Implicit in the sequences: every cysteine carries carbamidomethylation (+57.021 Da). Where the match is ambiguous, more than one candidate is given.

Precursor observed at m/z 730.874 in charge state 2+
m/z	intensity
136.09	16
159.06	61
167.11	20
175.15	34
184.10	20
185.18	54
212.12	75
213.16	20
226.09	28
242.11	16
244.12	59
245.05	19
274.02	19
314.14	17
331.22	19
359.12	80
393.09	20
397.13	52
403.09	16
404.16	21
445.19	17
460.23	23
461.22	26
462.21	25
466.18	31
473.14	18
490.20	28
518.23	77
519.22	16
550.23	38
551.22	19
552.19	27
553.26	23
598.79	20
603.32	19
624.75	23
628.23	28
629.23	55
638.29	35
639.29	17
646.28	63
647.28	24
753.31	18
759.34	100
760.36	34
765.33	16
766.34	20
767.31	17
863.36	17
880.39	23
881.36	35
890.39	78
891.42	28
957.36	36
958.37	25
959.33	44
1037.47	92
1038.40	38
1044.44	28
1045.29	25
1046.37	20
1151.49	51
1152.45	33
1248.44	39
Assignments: {"y7": 759.34, "y9": 1037.47, "y8": 890.39, "y5": 518.23, "y6": 646.28, "y2": 244.12, "a2": 185.18, "y10": 1151.49, "y11": 1248.44, "y9 M+1": 1038.40, "y7 M+1": 760.36, "y10 M+1": 1152.45, "y2-H2O": 226.09, "y6-H2O": 628.23, "y8 M+1": 891.42, "y4": 461.22, "y6 M+1": 647.28, "y11++": 624.75, "y3": 404.16, "b2": 213.16}
Peptide candidates:
* VIPNFMIQGGCPK [0.99]
Monoisotopic mass: 1459.7316 Da
Bonds covered: 10 of 12
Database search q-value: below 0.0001
Source protein: Peptidyl-prolyl cis-trans isomerase (Tery_0301, Q119P4)
Protein positions: 46-58
Species: Trichodesmium erythraeum
Observed mass: 1459.733 Da
Order not shown by the fragments: V1-I2, P12-K13

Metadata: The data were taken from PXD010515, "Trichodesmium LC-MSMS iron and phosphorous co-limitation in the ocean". The sample was obtained from Trichodesmium erythraeum IMS101. The sample: strain: IMS101. Proteolysis: trypsin. Data acquired on Orbitrap Fusion. Expect fragment mass errors of up to 0.5 m/z.